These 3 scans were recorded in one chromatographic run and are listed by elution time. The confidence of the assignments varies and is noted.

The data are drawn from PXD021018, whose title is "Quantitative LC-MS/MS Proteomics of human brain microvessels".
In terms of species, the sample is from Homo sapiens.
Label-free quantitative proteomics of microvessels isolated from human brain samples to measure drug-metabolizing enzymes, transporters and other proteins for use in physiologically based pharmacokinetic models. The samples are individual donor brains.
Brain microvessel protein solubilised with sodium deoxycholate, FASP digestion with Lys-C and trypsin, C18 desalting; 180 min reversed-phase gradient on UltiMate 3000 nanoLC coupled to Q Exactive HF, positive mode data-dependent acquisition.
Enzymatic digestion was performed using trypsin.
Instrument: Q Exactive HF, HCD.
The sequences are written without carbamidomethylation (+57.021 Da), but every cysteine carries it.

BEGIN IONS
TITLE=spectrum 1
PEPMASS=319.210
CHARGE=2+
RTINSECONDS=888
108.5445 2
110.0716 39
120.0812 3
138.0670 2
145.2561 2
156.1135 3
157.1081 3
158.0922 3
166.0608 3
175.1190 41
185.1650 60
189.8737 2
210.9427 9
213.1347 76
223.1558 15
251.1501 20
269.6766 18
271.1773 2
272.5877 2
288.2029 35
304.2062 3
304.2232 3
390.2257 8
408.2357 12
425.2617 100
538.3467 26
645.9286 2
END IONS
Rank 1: none found

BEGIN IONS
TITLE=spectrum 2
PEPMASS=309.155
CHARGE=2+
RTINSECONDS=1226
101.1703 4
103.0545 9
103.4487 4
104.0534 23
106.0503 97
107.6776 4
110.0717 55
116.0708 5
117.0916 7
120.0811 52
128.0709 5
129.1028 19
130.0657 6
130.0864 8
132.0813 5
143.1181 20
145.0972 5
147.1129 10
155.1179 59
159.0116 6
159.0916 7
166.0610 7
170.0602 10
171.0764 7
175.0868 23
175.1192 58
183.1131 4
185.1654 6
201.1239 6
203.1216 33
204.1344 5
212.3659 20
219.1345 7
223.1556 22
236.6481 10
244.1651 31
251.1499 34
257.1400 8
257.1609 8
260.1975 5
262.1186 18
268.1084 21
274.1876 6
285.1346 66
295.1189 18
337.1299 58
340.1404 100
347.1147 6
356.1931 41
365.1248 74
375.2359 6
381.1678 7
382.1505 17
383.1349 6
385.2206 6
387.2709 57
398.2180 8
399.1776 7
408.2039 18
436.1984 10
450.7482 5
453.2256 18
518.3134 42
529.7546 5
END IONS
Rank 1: unassigned

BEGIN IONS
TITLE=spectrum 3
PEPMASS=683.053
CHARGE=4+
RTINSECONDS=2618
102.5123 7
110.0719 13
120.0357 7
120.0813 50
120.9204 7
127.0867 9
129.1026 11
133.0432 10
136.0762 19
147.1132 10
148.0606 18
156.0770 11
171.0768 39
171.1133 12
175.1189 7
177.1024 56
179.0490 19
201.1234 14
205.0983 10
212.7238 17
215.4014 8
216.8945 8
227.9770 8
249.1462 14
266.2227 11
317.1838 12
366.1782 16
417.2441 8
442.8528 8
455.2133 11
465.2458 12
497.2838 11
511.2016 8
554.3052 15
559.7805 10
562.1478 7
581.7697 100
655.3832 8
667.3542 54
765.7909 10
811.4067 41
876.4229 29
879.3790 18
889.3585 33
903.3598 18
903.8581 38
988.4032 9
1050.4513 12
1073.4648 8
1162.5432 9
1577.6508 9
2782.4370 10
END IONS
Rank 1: unidentified